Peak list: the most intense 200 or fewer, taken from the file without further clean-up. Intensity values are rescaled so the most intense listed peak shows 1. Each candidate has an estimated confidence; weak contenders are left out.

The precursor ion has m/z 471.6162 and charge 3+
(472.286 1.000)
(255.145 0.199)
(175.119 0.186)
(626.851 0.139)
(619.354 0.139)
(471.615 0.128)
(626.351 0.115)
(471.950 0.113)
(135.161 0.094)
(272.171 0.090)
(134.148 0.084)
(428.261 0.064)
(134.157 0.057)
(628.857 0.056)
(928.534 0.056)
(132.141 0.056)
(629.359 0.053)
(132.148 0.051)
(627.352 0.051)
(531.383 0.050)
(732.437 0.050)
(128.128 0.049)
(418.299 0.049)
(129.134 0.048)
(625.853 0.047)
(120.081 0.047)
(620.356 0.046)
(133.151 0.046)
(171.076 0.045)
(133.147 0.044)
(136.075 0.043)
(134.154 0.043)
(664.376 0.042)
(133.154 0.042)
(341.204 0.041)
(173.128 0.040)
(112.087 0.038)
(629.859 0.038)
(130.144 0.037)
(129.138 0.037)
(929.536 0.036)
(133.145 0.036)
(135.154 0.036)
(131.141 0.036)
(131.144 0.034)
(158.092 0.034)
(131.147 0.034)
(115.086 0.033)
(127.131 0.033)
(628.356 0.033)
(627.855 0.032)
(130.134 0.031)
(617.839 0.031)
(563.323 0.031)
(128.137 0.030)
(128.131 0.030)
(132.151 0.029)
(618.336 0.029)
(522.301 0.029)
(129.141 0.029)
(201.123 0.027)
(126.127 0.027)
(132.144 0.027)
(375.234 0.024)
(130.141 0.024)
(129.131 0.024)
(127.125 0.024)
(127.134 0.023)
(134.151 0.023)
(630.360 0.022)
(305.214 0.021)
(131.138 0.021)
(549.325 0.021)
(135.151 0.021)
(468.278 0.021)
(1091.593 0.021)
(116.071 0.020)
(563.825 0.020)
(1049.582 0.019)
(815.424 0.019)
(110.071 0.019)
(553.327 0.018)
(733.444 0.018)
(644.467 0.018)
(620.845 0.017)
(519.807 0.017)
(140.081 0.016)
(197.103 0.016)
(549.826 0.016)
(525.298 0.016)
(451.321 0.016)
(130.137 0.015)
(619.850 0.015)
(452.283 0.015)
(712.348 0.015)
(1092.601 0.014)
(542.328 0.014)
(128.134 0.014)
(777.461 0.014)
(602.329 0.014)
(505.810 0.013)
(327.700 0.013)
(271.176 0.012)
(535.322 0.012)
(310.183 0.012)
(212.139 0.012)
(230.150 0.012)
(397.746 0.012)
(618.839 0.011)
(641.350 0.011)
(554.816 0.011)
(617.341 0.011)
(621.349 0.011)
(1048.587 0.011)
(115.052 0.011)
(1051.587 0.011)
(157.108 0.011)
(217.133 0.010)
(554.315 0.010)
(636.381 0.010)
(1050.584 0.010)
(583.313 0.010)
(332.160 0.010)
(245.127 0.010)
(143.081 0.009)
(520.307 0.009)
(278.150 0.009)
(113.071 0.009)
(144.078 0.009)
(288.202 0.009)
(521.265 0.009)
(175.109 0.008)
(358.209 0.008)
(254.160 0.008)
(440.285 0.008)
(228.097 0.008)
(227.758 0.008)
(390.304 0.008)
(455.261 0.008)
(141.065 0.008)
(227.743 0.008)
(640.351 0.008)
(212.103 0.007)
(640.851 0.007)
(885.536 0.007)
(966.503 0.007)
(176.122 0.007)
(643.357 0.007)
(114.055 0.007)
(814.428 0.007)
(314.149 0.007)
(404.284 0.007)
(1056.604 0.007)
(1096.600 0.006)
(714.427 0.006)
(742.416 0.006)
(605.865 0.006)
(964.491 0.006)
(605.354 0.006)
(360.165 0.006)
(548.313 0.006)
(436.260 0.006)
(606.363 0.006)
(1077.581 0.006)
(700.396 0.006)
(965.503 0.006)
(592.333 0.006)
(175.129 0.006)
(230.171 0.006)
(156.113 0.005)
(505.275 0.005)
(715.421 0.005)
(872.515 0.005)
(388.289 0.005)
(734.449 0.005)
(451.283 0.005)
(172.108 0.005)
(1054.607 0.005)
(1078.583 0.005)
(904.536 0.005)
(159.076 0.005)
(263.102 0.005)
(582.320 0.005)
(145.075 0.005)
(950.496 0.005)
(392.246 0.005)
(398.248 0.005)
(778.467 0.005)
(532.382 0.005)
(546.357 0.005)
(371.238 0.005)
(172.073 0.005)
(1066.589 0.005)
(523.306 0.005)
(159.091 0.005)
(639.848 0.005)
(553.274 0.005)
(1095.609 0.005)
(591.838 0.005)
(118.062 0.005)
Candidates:
- (tmtpro)-YGRLPFSIR: 0.99
Modifications: a TMTpro tag on the N-terminus
Calculated monoisotopic mass: 1411.8261 Da
Bonds covered: 8 of 8
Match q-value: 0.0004
Protein match: Cytoplasmic aconitate hydratase (ACO1, P21399)
Taxon: Homo sapiens
Precursor neutral mass: 1411.827 Da
Annotation:
y1: 175.12
y2: 288.20
y3: 375.23
y4: 522.30
y5: 619.35
y5++: 310.18
y6: 732.44
b1: 468.28
b2: 525.30
b3++: 341.20
b4++: 397.75
b6++: 519.81
b7++: 563.32
y1-H2O: 157.11
y1-NH3: 158.09
y2-NH3: 271.18
y3-NH3: 358.21
y4-NH3: 505.28
y5-NH3: 602.33
y6-H2O: 714.43
y6-NH3: 715.42
y7-NH3++: 436.26
y8-NH3: 928.53
b3-NH3: 664.38
b4-NH3: 777.46
b7-H2O++: 554.32
b7-NH3++: 554.82
a1: 440.29
precursor+++: 471.62
int(PFS-H2O): 314.15
int(PFS): 332.16
immonium R-NH3: 112.09
immonium F: 120.08
immonium Y: 136.08
cleaved tag: 305.21
reporter: 126.13
reporter: 127.13
reporter: 127.13
reporter: 127.13
reporter: 128.13
reporter: 128.13
reporter: 128.13
reporter: 128.14
reporter: 129.13
reporter: 129.13
reporter: 129.14
reporter: 129.14
reporter: 130.13
reporter: 130.14
reporter: 130.14
reporter: 130.14
reporter: 131.14
reporter: 131.14
reporter: 131.14
reporter: 131.15
reporter: 132.14
reporter: 132.14
reporter: 132.15
reporter: 132.15
reporter: 133.15
reporter: 133.15
reporter: 133.15
reporter: 133.15
reporter: 134.15
reporter: 134.15
reporter: 134.15
reporter: 134.16
reporter: 135.15
reporter: 135.15
reporter: 135.16
y1 isotope: 176.12
b4++ isotope: 398.25
precursor+++ isotope: 471.95
b6++ isotope: 520.31
y4 isotope: 523.31
b7++ isotope: 563.83
y5 isotope: 620.36
y6 isotope: 733.44
y6 2nd isotope: 734.45
b4-NH3 isotope: 778.47
y8-NH3 isotope: 929.54

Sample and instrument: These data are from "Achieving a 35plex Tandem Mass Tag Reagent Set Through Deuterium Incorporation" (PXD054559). The sample originates from Homo sapiens. Experimental condition: material: cells. Digest: trypsin. Fragmentation was done with HCD.